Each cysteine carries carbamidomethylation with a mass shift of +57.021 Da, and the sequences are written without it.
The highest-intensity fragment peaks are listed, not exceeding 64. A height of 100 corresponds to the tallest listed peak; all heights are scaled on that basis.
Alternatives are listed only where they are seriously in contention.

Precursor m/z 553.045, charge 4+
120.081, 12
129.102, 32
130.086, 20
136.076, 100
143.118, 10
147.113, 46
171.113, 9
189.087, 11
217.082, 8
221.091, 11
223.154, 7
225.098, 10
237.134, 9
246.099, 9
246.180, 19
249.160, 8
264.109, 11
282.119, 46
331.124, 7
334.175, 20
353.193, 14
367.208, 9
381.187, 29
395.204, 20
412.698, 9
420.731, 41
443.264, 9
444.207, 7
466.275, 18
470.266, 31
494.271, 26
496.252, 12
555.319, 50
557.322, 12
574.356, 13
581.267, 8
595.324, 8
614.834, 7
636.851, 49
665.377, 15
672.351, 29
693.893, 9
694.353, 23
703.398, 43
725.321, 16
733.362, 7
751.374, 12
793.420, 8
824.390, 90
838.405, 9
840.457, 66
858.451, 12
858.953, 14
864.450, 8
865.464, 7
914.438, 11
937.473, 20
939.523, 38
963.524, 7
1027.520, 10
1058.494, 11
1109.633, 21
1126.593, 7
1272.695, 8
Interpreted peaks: 147.113 = y(1), 246.180 = y(2), 574.356 = y(5), 703.398 = y(6), 840.457 = y(7), 420.731 = y(7)^2, 939.523 = y(8), 470.266 = y(8)^2, 1109.633 = y(10), 555.319 = y(10)^2, 1272.695 = y(11), 636.851 = y(11)^2, 858.451 = y(16)^2, 381.187 = b(4), 494.271 = b(5), 595.324 = b(6), 824.390 = b(9), 412.698 = b(9)^2, 937.473 = b(10), 130.086 = y(1)-NH3, 129.102 = a(2), 353.193 = a(4), 466.275 = a(5), 143.118 = int GI-CO, 171.113 = int GI, 221.091 = int YG, 225.098 = int SH, 237.134 = int VH, 264.109 = int GSH-H2O, 282.119 = int GSH, 331.124 = int TGGD, 334.175 = int LYG, 395.204 = int GSHI, 136.076 = imm. Y, 858.953 = y(16)^2 M+1
Leading candidate: VGSHITGGDLYGIVHENTLVK - 0.99
Chemical formula: C98H157N27O31 | Backbone bonds with an ion: 12 of 20 | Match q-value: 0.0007 | Order taken from the database: V1-H4, G7-D9, G12-I13, N17-L19

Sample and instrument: Digestion enzyme: trypsin. Acquisition instrument: Orbitrap Fusion.